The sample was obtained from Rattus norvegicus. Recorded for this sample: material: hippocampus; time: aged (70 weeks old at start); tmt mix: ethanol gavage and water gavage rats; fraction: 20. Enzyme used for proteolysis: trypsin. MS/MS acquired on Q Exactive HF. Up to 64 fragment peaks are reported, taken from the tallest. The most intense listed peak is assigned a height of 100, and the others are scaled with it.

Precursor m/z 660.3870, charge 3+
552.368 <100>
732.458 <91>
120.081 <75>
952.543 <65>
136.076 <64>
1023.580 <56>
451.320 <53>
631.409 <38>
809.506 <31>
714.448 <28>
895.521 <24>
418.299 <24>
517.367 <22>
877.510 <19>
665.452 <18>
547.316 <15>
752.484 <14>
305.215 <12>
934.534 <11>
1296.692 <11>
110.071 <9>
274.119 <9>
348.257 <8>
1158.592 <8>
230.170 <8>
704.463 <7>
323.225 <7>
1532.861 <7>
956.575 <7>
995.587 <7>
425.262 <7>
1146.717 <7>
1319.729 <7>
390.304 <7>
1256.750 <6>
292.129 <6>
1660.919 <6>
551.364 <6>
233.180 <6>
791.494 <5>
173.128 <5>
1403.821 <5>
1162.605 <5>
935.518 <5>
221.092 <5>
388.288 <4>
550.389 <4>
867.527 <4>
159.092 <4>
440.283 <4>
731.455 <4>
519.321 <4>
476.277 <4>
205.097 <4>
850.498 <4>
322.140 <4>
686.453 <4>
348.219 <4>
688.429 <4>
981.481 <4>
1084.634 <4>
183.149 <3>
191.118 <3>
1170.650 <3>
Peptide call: (tmtpro)-IVNTYGAFGSITK(tmtpro)
ID confidence: 0.99
Molecular formula: C79[13C]14H149N17[15N]4O25
Precursor error: +0.4 ppm
Explained intensity: 82%
Peak identities:
imm. F	120.081
imm. Y	136.076
int FG	205.097
int YG	221.092
int YGA	292.129
intact tag	305.215
int TYG	322.140
a1	390.304
b1	418.299
y1	451.320
b2	517.367
y2	552.368
b3	631.409
y3	665.452
a4	704.463
b4-H2O	714.448
b4	732.458
y4	752.484
y5-H2O	791.494
y5	809.506
a5	867.527
b5-H2O	877.510
b5	895.521
b6-H2O	934.534
b6-NH3	935.518
b6	952.543
y6	956.575
a7	995.587
b7	1023.580
y8	1084.634
b8	1170.650
b10-H2O	1296.692